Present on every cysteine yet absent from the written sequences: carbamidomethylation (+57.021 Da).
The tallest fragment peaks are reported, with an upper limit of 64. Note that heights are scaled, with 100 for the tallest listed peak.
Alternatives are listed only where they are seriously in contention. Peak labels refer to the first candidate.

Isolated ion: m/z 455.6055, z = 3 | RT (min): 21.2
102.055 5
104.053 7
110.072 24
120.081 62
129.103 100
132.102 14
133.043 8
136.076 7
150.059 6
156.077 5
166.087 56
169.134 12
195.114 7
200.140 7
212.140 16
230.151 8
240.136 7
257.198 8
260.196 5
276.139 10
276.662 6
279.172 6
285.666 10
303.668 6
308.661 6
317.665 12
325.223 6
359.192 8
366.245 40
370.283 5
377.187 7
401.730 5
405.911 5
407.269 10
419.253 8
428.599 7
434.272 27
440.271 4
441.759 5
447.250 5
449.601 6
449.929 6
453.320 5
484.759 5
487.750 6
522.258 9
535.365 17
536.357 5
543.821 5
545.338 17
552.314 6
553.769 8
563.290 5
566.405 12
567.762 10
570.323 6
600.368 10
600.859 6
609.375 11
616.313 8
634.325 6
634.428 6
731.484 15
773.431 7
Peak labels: 166.087: y1 +F, 279.172: y2 +I, 407.269: y3 +K, 535.365: y4 +K, 634.428: y5 +V, 731.484: y6 +P, 366.245: y6++, 545.338: y9++ +TKE, 276.139: b2 +M(ox)K, 377.187: b3 +T, 634.325: b5 +KE, 317.665: b5++, 543.821: b9++, 600.368: b10++ +I, 212.140: b2-CH4SO, 570.323: b5-CH4SO, 616.313: b5-H2O, 308.661: b5-H2O++, 434.272: prec-CH4SO+++, 449.601: prec-H2O+++, 449.929: prec-NH3+++, 230.151: int(KT), 257.198: int(KK), 325.223: int(PVK), 359.192: int(TKE), 370.283: int(KKI), 453.320: int(PVKK), 566.405: int(PVKKI), 102.055: imm(E), 104.053: imm(M), 120.081: imm(F)
Possible peptides:
#1 M(ox)KTKEPVKKIF - secure
Theoretical neutral mass: 1363.7897 Da
Error: +3.6 ppm
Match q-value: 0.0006
Protein's organism: Homo sapiens
Cleavage: one end was not made by the enzyme

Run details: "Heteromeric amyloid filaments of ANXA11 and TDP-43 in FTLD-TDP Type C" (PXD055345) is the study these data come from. The sample material stems from Homo sapiens. Sample conditions: material: prefrontal cortex, sarkosyl-insoluble filament extract; clinical group: FTLD-TDP type C; extract: sarkosyl-insoluble, chymotrypsin digest; fraction: 3. Enzyme: chymotrypsin. The measurements used Q Exactive Plus as the mass spectrometer and HCD for fragmentation.